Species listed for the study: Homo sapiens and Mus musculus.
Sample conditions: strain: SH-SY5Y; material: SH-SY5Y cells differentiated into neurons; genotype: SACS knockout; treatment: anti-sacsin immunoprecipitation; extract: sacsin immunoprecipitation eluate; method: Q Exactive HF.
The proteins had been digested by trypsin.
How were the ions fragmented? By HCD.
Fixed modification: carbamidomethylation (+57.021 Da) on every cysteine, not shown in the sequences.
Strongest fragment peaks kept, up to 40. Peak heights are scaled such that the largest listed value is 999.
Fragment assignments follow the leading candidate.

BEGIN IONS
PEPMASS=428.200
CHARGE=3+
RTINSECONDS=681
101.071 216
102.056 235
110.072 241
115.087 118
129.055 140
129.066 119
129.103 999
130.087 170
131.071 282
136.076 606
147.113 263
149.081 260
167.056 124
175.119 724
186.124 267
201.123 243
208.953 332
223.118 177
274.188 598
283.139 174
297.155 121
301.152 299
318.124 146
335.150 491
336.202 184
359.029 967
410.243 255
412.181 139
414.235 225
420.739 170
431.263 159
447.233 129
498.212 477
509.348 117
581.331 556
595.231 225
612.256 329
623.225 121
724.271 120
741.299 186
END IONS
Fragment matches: [(175.119, "y1+"), (335.150, "y2+"), (498.212, "y3+"), (612.256, "y4+"), (741.299, "y5+"), (186.124, "b2+"), (301.152, "b3+"), (414.235, "b4+"), (318.124, "y2-NH3+"), (595.231, "y4-NH3+"), (724.271, "y5-NH3+"), (283.139, "b3-H2O+"), (101.071, "imm(Q)"), (102.056, "imm(E)"), (136.076, "imm(Y)")]
Interpretation: GKDLQENYCR
Match confidence: 0.99
Modified residues: only the fixed ones; Formula: C52H83N17O19S; Calculated monoisotopic mass: 1281.5772 Da; Explained intensity: 40%; Bond coverage: 8 of 9; Order not shown by the fragments: G1-K2